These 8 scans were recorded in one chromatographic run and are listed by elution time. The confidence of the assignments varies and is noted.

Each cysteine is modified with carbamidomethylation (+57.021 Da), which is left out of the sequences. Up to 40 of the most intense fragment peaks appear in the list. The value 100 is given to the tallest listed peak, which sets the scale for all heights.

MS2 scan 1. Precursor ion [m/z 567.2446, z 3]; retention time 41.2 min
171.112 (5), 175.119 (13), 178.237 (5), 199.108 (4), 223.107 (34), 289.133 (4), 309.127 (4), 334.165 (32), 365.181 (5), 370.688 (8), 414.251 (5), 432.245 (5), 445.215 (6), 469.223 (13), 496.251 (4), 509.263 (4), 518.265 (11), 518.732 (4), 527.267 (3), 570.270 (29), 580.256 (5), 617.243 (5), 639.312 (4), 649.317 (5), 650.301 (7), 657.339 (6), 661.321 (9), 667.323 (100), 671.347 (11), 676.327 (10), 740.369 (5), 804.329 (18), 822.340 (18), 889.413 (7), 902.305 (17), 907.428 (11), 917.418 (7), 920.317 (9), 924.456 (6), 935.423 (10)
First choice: SYS(ph)SRN(deam)GSIPTYMR (0.80)
Explained peaks:
| m/z | ion |
|---|---|
| 175.119 | y1 |
| 469.223 | y3 |
| 570.270 | y4 |
| 667.323 | y5 |
| 334.165 | y5 2+ |
| 924.456 | y8 |
| 920.317 | b8 |
| 289.133 | y2-NH3 |
| 649.317 | y5-H2O |
| 650.301 | y5-NH3 |
| 907.428 | y8-NH3 |
| 676.327 | y12-H3PO4 2+ |
| 822.340 | b8-H3PO4 |
| 902.305 | b8-H2O |
| 935.423 | b9-H3PO4 |
| 223.107 | a2 |
| 171.112 | int PT-CO |
| 199.108 | int PT |

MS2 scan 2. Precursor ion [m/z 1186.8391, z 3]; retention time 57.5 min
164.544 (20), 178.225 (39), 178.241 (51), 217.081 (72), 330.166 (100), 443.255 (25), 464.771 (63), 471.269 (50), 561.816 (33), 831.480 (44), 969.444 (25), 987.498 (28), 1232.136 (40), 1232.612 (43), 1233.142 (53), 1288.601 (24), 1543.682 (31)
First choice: SELIVDVQEEKDTDAEDGS(ph)EADDERPAWNSK via the M+1 peak (0.50); else SELIVDVQEEKDT(ph)DAEDGSEADDERPAWNSK via the M+1 peak (0.05)
The fragments leave the site open.
Explained peaks (best match):
| m/z | ion |
|---|---|
| 987.498 | y8 |
| 1288.601 | y11 |
| 217.081 | b2 |
| 330.166 | b3 |
| 443.255 | b4 |
| 1543.682 | y14-H3PO4 |

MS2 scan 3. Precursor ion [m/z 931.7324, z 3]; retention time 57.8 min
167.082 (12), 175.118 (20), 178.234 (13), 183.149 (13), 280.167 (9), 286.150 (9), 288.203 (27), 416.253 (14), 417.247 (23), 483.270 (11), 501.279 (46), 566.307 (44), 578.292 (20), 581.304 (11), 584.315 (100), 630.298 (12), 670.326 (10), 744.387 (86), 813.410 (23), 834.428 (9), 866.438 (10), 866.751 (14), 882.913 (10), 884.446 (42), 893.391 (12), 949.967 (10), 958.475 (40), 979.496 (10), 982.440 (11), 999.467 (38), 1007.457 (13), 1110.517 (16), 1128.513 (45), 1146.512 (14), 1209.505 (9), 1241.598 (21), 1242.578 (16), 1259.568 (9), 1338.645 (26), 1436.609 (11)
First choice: ERSKT(ph)PPSNLS(ph)PIEDAS(ph)PTEELR (0.80); else ERS(ph)KTPPSNLS(ph)PIEDAS(ph)PTEELR (0.05); else ERSKTPPS(ph)NLS(ph)PIEDAS(ph)PTEELR (0.05)
The fragments leave the site open.
Explained peaks (best match):
| m/z | ion |
|---|---|
| 175.118 | y1 |
| 288.203 | y2 |
| 417.247 | y3 |
| 744.387 | y6 |
| 982.440 | y8 |
| 1436.609 | y12 |
| 286.150 | b2 |
| 501.279 | b4 |
| 630.298 | y5-NH3 |
| 813.410 | y7-H3PO4 |
| 893.391 | y7-H2O |
| 884.446 | y8-H3PO4 |
| 999.467 | y9-H3PO4 |
| 1128.513 | y10-H3PO4 |
| 1241.598 | y11-H3PO4 |
| 1338.645 | y12-H3PO4 |
| 1007.457 | y18-H3PO4 2+ |
| 483.270 | b4-H2O |
| 584.315 | b5-H3PO4 |
| 979.496 | b9-H3PO4 |
| 1259.568 | b11-H3PO4 |

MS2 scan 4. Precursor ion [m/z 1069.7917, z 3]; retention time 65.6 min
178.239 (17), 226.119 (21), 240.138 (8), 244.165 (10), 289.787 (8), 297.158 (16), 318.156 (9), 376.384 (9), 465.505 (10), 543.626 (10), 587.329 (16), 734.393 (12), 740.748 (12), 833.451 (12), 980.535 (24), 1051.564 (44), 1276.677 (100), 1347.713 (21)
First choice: T(ph)PHGTSEEGHCEEEQAAPQAFVFGQNLR via the M+1 peak (0.70); else TPHGTS(ph)EEGHCEEEQAAPQAFVFGQNLR via the M+1 peak (0.10); else TPHGT(ph)SEEGHCEEEQAAPQAFVFGQNLR via the M+1 peak (0.05)
The fragments leave the site open.
Explained peaks (best match):
| m/z | ion |
|---|---|
| 587.329 | y5 |
| 734.393 | y6 |
| 833.451 | y7 |
| 980.535 | y8 |
| 1051.564 | y9 |
| 1276.677 | y11 |
| 1347.713 | y12 |
| 318.156 | b3-H3PO4 |
| 226.119 | int PQ |
| 297.158 | int APQ |

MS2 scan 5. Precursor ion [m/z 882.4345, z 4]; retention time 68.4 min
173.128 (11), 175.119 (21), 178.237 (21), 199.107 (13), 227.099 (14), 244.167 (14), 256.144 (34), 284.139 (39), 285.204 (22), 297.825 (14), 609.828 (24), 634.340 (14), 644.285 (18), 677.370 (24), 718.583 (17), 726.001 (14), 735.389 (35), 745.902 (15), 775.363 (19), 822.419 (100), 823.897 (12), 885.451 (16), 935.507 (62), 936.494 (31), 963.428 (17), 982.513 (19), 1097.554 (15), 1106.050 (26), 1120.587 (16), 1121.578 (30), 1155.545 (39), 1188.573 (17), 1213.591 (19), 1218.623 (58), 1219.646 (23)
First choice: RKPS(ph)PEPEGEVGPPKIN(deam)GETQPWLSTSTEGLK (0.60); else RKPS(ph)PEPEGEVGPPKINGETQPWLSTSTEGLK via the M+1 peak (0.25)
The extra dalton could be deamidation or an isotope peak.
Explained peaks (best match):
| m/z | ion |
|---|---|
| 634.340 | y6 |
| 735.389 | y7 |
| 822.419 | y8 |
| 935.507 | y9 |
| 1121.578 | y10 |
| 1218.623 | y11 |
| 609.828 | y11 2+ |
| 285.204 | b2 |
| 775.363 | b6 |
| 677.370 | b6-H3PO4 |
| 1106.050 | b21-H3PO4 2+ |
| 256.144 | int PW-CO |
| 284.139 | int PW |

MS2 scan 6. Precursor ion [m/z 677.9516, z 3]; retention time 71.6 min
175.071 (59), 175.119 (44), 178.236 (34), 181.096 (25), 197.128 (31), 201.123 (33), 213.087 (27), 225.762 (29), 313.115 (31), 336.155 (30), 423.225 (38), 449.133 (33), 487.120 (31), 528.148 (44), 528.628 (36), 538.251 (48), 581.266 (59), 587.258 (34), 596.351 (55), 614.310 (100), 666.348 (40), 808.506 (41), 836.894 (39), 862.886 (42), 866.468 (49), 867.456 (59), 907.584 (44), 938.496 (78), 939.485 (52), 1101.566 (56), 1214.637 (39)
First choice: SSSS(ph)CNDLYATVKDFEK via the M+1 peak (0.40); else SSS(ph)SCNDLYATVKDFEK via the M+1 peak (0.30); else SSSSCNDLY(ph)ATVKDFEK via the M+1 peak (0.10); else S(ph)SSSCNDLYATVKDFEK via the M+1 peak (0.05)
The fragments leave the site open.
Explained peaks (best match):
| m/z | ion |
|---|---|
| 423.225 | y3 |
| 538.251 | y4 |
| 666.348 | y5 |
| 866.468 | y7 |
| 175.071 | b2 |

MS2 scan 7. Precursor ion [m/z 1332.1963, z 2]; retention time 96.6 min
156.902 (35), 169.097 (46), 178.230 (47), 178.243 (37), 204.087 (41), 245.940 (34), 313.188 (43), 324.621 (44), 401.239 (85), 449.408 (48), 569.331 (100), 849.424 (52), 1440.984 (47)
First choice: no reliable match

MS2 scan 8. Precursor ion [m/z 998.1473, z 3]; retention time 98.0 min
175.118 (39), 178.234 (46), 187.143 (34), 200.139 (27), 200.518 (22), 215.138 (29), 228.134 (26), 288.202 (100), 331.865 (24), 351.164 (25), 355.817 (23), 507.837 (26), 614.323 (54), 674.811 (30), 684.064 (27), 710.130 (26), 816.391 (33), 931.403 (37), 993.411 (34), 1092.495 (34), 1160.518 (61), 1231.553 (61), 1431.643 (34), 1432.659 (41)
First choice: KPS(ph)ETQELVQQVLSLATQDSDNPDLR via the M+1 peak (0.55); else KPSET(ph)QELVQQVLSLATQDSDNPDLR via the M+1 peak (0.30)
The fragments leave the site open.
Explained peaks (best match):
| m/z | ion |
|---|---|
| 175.118 | y1 |
| 288.202 | y2 |
| 614.323 | y5 |
| 816.391 | y7 |
| 931.403 | y8 |
| 1160.518 | y10 |
| 1231.553 | y11 |
| 993.411 | b8 |
| 1092.495 | b9 |
| 674.811 | b11 2+ |
| 200.139 | int VQ-CO |
| 228.134 | int VQ |

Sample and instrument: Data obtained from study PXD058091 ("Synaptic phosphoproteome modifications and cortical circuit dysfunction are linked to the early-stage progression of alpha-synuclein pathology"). Derived from Mus musculus. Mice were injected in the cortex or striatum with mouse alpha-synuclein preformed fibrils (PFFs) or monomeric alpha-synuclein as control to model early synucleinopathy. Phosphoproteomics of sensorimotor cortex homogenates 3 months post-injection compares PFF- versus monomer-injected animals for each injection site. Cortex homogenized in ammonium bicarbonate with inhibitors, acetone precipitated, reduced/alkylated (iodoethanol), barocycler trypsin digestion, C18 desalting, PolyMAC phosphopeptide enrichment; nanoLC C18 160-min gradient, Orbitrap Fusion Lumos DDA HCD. Sample conditions: strain: C57; material: sensorimotor cortex homogenate; treatment: alpha-synuclein preformed fibrils; time: 3 months post-injection; extract: phosphopeptide enrichment (PolyMAC). Cleavage enzyme: trypsin. Acquired on Orbitrap Fusion Lumos with HCD.